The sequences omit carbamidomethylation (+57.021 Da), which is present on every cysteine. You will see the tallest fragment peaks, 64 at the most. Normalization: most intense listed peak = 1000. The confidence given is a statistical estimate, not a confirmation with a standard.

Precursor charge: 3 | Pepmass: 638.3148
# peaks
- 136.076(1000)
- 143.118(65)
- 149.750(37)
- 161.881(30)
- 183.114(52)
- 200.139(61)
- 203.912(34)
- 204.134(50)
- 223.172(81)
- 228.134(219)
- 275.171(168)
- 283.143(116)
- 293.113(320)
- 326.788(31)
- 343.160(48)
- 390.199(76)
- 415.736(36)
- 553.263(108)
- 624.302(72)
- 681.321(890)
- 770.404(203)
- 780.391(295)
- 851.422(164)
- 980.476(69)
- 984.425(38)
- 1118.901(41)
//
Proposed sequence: QVTVQDVYEAVGAYDAGK
Probability correct: 0.99
Other possibilities: n/a
Modifications: none | Elemental formula: C84H129N21O30 | Monoisotopic mass: 1911.9214 Da | Error: +0.6 ppm | Matched intensity: 87% | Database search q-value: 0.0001 | Source protein: Dihydroxy-acid dehydratase (ilvD, A0A060HN71) | Residues: 156-173 | Observed mass: 1911.923 Da | Order not shown by the fragments: Q1-V2, T3-V7, G17-K18
Fragment ions: 136.076 Imm-Y, 200.139 a2, 204.134 y2, 228.134 b2, 275.171 y3, 293.113 int. YE, 343.160 int. VQD, 390.199 y4, 553.263 y5, 624.302 y6, 681.321 y7, 770.404 b7, 780.391 y8, 851.422 y9, 980.476 y10

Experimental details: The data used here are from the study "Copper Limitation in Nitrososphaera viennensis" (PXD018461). Origin (species): Nitrososphaera viennensis EN76. Sample details: strain: EN76; material: cells; treatment: copper limitation (TETA chelator); time: 13 days; extract: TRIzol protein extract. The digestion used trypsin. Instrument | Q Exactive Plus. Processing: isotope clusters collapsed and converted to charge 1; other peaks left as measured.